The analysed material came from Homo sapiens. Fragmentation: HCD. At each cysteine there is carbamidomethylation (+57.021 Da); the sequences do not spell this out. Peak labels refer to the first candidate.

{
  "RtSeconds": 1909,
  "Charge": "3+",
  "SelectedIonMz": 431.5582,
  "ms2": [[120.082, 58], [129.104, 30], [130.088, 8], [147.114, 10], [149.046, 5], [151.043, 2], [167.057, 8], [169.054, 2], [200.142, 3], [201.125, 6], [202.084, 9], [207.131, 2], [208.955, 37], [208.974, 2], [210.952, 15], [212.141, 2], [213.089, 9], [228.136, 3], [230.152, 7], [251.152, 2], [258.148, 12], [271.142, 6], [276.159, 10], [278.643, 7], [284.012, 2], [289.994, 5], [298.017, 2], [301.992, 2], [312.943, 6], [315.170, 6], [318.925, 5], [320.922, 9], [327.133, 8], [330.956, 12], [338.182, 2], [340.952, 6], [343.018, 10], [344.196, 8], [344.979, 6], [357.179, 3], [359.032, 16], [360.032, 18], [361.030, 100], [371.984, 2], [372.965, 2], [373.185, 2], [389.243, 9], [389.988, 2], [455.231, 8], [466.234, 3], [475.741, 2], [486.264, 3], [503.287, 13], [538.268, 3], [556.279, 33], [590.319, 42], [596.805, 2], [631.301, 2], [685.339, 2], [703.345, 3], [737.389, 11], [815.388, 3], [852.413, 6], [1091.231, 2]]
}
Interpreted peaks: imm F 120.082 | y1-H2O 129.104 | y1-NH3 130.088 | y1 147.114 | b2-H2O 212.141 | b2 230.152 | y2-H2O 258.148 | y2 276.159 | b6 2+ 278.643 | int SNL 315.170 | int GGPD 327.133 | b4 344.196 | int NLE 357.179 | y3 389.243 | y8-H2O 2+ 466.234 | y4-NH3 486.264 | y4 503.287 | b6-H2O 538.268 | b6 556.279 | y5 590.319 | b7-H2O 685.339 | b7 703.345 | y6 737.389 | y7 852.413
Leading candidate: TKGGPDFSNLEK
Est. probability: 0.99
Mods: none
Monoisotopic mass: 1291.6408 Da
Mass error: +9.2 ppm
Explained intensity: 46%
Bonds covered: 9 of 11
Taxon: Homo sapiens
Residues whose order the peaks leave open: T1-K2